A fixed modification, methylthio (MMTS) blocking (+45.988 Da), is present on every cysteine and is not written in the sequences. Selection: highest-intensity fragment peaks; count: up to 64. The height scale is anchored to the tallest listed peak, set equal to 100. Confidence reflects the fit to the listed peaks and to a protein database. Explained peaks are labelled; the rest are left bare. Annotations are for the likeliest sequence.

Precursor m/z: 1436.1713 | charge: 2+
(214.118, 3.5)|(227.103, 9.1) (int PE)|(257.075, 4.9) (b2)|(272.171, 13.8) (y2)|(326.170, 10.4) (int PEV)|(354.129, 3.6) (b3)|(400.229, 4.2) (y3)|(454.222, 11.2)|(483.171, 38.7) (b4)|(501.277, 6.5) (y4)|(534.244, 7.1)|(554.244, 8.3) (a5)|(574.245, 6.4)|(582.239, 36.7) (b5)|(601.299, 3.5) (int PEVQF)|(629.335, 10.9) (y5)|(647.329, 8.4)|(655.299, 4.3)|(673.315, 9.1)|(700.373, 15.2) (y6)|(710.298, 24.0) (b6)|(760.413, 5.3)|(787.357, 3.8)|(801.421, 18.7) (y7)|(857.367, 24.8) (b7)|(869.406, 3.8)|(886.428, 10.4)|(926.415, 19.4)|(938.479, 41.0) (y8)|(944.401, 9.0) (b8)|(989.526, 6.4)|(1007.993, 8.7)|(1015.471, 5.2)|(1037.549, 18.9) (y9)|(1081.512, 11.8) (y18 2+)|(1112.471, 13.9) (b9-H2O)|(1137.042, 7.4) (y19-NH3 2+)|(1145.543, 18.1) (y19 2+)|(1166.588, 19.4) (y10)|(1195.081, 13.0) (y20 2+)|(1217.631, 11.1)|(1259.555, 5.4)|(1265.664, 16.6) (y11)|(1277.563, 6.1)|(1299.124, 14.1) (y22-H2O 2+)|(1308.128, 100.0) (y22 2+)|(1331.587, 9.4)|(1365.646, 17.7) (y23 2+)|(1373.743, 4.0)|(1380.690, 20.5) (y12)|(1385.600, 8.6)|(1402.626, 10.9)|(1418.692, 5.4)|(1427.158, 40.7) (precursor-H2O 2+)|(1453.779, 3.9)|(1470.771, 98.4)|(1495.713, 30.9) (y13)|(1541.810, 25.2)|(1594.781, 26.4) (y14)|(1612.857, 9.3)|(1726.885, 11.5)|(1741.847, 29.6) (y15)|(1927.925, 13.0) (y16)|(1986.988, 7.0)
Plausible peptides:
1) (+26.02)-DDPEVQFSWFVDDVEVHTAQTQPR 0.90
Calculated monoisotopic mass: 2870.3148 Da
Backbone bonds with an ion: 22 of 23
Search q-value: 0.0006
Residues whose order the peaks leave open: P23-R24

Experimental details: The digestion used trypsin. Recorded on LTQ Orbitrap Elite.